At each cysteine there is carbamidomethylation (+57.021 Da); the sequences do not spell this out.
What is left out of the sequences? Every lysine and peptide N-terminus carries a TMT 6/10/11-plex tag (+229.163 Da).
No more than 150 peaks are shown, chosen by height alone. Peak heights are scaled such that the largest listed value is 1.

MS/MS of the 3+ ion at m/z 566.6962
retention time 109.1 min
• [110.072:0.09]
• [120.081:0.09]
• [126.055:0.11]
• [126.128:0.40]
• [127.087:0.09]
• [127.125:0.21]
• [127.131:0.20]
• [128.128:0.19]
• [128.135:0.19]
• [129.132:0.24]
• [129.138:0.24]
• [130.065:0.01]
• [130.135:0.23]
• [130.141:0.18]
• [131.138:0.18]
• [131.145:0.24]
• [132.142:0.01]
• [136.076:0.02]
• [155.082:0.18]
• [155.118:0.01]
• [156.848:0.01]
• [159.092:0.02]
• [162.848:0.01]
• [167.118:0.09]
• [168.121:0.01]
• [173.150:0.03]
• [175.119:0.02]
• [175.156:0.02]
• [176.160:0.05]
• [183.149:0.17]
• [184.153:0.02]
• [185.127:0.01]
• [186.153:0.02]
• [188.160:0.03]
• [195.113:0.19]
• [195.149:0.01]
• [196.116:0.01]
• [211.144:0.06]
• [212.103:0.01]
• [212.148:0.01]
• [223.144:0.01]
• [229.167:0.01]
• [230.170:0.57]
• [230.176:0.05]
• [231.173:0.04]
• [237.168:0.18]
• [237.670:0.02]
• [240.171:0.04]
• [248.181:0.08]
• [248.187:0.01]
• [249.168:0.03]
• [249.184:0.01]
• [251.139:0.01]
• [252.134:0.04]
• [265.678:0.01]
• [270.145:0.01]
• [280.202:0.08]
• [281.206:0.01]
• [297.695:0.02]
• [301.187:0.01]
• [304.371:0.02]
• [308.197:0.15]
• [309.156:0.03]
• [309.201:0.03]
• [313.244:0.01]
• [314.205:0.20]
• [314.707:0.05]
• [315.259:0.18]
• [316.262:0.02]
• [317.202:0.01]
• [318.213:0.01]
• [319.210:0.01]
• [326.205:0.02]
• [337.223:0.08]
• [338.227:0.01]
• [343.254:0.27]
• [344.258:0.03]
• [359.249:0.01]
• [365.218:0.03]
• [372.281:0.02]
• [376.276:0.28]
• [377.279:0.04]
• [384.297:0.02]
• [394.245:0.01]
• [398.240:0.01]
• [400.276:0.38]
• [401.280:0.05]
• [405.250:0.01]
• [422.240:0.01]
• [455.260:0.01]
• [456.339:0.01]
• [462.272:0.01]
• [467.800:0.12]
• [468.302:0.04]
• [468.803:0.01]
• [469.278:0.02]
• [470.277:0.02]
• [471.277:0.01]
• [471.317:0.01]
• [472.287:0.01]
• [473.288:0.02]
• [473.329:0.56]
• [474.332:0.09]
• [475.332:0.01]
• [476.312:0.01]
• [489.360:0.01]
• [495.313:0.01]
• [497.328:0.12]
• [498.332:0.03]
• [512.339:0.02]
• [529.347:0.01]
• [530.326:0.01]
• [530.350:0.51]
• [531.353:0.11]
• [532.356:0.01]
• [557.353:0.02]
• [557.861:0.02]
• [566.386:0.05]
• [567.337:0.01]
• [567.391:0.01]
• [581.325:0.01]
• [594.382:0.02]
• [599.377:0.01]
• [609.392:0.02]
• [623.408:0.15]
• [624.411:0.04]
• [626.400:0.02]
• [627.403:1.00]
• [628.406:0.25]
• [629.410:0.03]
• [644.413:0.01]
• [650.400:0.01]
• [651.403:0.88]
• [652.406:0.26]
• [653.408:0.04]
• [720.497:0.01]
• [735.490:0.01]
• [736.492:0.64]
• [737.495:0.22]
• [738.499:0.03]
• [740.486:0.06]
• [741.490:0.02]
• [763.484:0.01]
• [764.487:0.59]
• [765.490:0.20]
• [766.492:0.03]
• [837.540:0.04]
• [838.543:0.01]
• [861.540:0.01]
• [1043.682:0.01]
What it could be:
1. LGPPGLPPLPGPK 99%
Modified residues: only the fixed ones
Formula: C76[13C]8H138N16[15N]2O18
Intensity explained: 89%
Protein match: Isoform 5 of Splicing factor 1 (SF1, Q15637-5)
Location: 13-25
Observed mass: 1697.067 Da
Order taken from the database: none
Annotation:
| m/z | ion |
|---|---|
| 126.13 | reporter |
| 127.09 | int. GP-CO |
| 127.13 | reporter |
| 127.13 | reporter |
| 128.13 | reporter |
| 128.14 | reporter |
| 129.13 | reporter |
| 129.14 | reporter |
| 130.14 | reporter |
| 130.14 | reporter |
| 131.14 | reporter |
| 131.15 | reporter |
| 132.14 | reporter isotope |
| 155.08 | int. GP |
| 167.12 | int. PP-CO |
| 168.12 | int. PP-CO isotope |
| 183.15 | int. LP-CO |
| 184.15 | int. LP-CO isotope |
| 195.11 | int. PP |
| 196.12 | int. PP isotope |
| 211.14 | int. LP |
| 212.15 | int. LP isotope |
| 230.17 | tag ion |
| 231.17 | tag ion isotope |
| 237.17 | y2++ |
| 237.67 | y2++ isotope |
| 252.13 | int. GPP |
| 265.68 | y3++ |
| 308.20 | int. LPP |
| 309.16 | int. GPPG |
| 309.20 | int. LPP isotope |
| 314.21 | y4++ |
| 314.71 | y4++ isotope |
| 315.26 | a1 |
| 316.26 | a1 isotope |
| 343.25 | b1 |
| 344.26 | b1 isotope |
| 359.25 | y1-NH3 |
| 365.22 | int. PPGL |
| 372.28 | a2 |
| 376.28 | y1 |
| 377.28 | y1 isotope |
| 400.28 | b2 |
| 401.28 | b2 isotope |
| 405.25 | int. PPLP |
| 462.27 | int. PPGLP |
| 467.80 | y7++ |
| 468.30 | y7++ isotope |
| 468.80 | y7++ 2nd isotope |
| 473.33 | y2 |
| 474.33 | y2 isotope |
| 475.33 | y2 2nd isotope |
| 497.33 | b3 |
| 498.33 | b3 isotope |
| 512.34 | y3-H2O |
| 530.35 | y3 |
| 531.35 | y3 isotope |
| 532.36 | y3 2nd isotope |
| 566.39 | a4 |
| 567.39 | a4 isotope |
| 594.38 | b4 |
| 609.39 | y4-H2O |
| 623.41 | a5 |
| 624.41 | a5 isotope |
| 627.40 | y4 |
| 628.41 | y4 isotope |
| 629.41 | y4 2nd isotope |
| 651.40 | b5 |
| 652.41 | b5 isotope |
| 653.41 | b5 2nd isotope |
| 736.49 | a6 |
| 737.50 | a6 isotope |
| 738.50 | a6 2nd isotope |
| 740.49 | y5 |
| 741.49 | y5 isotope |
| 764.49 | b6 |
| 765.49 | b6 isotope |
| 766.49 | b6 2nd isotope |
| 837.54 | y6 |
| 838.54 | y6 isotope |
| 861.54 | b7 |

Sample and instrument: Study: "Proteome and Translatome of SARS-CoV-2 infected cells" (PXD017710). The sample was sourced from Homo sapiens. The sample: run type: fraction series; material: cells; fraction: 8. Peptides were generated by digestion with trypsin. Note that the data were acquired on Q Exactive HF with HCD fragmentation.